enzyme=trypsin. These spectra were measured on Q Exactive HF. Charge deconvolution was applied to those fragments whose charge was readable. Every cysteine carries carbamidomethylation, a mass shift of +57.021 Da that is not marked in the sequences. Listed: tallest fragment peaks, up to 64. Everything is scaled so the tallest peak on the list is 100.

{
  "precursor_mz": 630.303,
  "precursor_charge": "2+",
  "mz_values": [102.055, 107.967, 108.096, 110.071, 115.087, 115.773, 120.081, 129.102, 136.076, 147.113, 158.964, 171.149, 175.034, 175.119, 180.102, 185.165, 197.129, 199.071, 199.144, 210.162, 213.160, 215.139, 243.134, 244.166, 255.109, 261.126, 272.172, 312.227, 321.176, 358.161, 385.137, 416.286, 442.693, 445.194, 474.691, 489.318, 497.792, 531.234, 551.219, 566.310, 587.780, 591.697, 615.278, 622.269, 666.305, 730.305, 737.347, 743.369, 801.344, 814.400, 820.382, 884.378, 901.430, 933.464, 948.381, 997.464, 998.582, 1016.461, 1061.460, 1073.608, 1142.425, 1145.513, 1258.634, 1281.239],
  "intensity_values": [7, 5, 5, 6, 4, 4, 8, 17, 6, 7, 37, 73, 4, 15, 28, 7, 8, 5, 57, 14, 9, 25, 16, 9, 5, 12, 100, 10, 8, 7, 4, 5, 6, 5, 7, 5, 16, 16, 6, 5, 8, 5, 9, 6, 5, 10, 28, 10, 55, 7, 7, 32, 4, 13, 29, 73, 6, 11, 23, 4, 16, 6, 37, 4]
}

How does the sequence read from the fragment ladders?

Precursor m/z = 630.303, charge = 2+, neutral mass = 1258.591 Da.

y series read C-terminus first; origin at water plus a proton (19.018):
y1 147.113: +128.095 = K
y3 321.176: +174.063 = possibly S + S
y5 615.278: +294.102 = tentatively F + M(+15.99), or M + Y, order unknown
y6 730.305: +115.027 = D
y7 801.344: +71.039 = A
y8 948.381: +147.037 = M(+15.99)
y9 1061.460: +113.079 = L/I
Last y -> MH+ (whole peptide): 198.14 = possibly V + V

Here is the b series, read from the N-terminus and starting from a proton (1.007):
b2 199.144: +198.137 = possibly V + V
b3 312.227: +113.083 = L/I

Combined: (198.137 Da)LM(ox)AD(294.102 Da)(174.063 Da)K. These steps give only the mass of each gap. Mass does not tell L from I, so L stands for either.

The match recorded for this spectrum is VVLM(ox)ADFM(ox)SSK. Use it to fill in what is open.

198.137 Da is VV, whose residues add up to 198.137.
294.102 Da is FM(ox), whose residues add up to 294.104.
174.063 Da is SS, whose residues add up to 174.064.
Its calculated mass is 1258.594 Da, and the precursor gives 1258.591.

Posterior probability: 0.99
Labelled peaks:
imm. F: 120.081
y1-H2O: 129.102
y1: 147.113
a2: 171.149
b2: 199.144
b3: 312.227
y3: 321.176
y8-CH4SO^2: 442.693
y8^2: 474.691
y9^2: 531.234
y5: 615.278
y6-CH4SO: 666.305
y6: 730.305
y7-CH4SO: 737.347
y7: 801.344
y8-CH4SO: 884.378
y8: 948.381
y9-CH4SO: 997.464
y9: 1061.460